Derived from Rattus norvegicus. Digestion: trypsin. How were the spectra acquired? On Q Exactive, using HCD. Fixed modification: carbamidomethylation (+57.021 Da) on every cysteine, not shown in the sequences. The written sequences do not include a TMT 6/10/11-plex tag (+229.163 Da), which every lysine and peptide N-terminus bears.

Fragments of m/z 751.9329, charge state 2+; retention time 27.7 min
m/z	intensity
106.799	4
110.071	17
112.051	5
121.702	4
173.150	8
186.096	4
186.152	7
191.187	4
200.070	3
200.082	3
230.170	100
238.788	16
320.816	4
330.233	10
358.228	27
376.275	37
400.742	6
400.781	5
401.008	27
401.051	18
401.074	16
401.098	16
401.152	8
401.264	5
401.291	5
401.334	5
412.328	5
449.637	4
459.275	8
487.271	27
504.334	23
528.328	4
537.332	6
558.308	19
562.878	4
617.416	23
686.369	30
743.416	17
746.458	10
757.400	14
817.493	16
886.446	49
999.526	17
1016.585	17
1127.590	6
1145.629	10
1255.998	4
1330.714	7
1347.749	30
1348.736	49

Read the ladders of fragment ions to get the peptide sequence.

At charge 2+, a precursor m/z of 751.9329 gives a neutral mass of 1501.851 Da.

The y ions, taken from the C-terminus, build up from water plus a proton (19.018):
y1 376.275: +357.257 = K(+229.16)
y2 504.334: +128.059 = Q
y3 617.416: +113.082 = L/I
y4 746.458: +129.042 = E
y5 817.493: +71.035 = A
y7 1016.585: +199.092 = a gap that fits A + Q (order open)
y8 1145.629: +129.044 = E
From the last y ion up to MH+: 357.23 = Q with the terminal +229.16

b series, read from the N-terminus, starting from a proton (1.007):
b1 358.228: +357.221 = Q with the terminal +229.16
b2 487.271: +129.043 = E
b3 558.308: +71.037 = A
b4 686.369: +128.061 = Q
b5 757.400: +71.031 = A
b6 886.446: +129.046 = E
b7 999.526: +113.080 = L/I
b8 1127.590: +128.064 = Q
Last b ion to MH+ minus water: 357.26 = K(+229.16)

The spectrum matches QEAQAEIQK, whose calculated mass is 1501.851 Da. Note that the steps do not separate L from I.

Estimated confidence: 99%
Annotation:
230.170	whole tag
330.233	a1
358.228	b1
376.275	y1
400.742	y5-NH3++
459.275	a2
487.271	b2
504.334	y2
558.308	b3
617.416	y3
686.369	b4
743.416	precursor-NH3++
746.458	y4
757.400	b5
817.493	y5
886.446	b6
999.526	b7
1016.585	y7
1127.590	b8
1145.629	y8